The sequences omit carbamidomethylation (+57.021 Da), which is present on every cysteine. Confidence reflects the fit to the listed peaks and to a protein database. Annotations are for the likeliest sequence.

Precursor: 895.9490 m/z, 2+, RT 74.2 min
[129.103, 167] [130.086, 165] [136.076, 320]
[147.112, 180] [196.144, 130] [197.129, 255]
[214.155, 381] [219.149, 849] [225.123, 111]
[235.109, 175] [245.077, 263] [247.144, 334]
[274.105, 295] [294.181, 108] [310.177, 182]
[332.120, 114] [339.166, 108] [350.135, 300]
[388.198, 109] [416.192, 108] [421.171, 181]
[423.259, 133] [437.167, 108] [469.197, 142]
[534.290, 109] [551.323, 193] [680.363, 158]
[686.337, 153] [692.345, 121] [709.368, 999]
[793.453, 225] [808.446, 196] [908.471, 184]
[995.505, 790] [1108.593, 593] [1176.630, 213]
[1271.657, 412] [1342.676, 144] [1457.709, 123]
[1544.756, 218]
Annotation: 147.112: y1 +K; 310.177: y2 +Y; 423.259: y3 +L; 551.323: y4 +Q; 680.363: y5 +E; 793.453: y6 +L; 908.471: y7 +D; 995.505: y8 +S; 1108.593: y9 +L; 1271.657: y10 +Y; 1342.676: y11 +A; 1457.709: y12 +D; 1544.756: y13 +S; 247.144: b2 +VF; 129.103: y1-18; 130.086: y1-17; 534.290: y4-17; 219.149: a2; 235.109: int(FS); 274.105: int(SDA); 350.135: int(FSD); 421.171: int(FSDA); 437.167: int(SDAY); 136.076: Y immonium
Possible sequences:
  VFSDAYLSDLEQLYK: 0.99
Monoisotopic mass: 1789.8774 Da
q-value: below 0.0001
Protein: NADH dehydrogenase [ubiquinone] 1 alpha subcomplex subunit 10, mitochondrial (ND-42, P91929)
Location: 259-273
Taxon: Drosophila melanogaster
Precursor neutral mass: 1789.883 Da
Residues the ladder does not order: V1-F2

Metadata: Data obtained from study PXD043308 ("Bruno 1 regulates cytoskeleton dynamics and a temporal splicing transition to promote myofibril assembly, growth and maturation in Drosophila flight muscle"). Source organism: Drosophila melanogaster. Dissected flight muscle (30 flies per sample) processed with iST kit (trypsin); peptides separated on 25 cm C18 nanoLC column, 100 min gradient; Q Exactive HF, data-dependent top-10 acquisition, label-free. The sample: material: flight muscle. Peptides were generated by digestion with trypsin. Instrument: Q Exactive HF (fragmentation by HCD).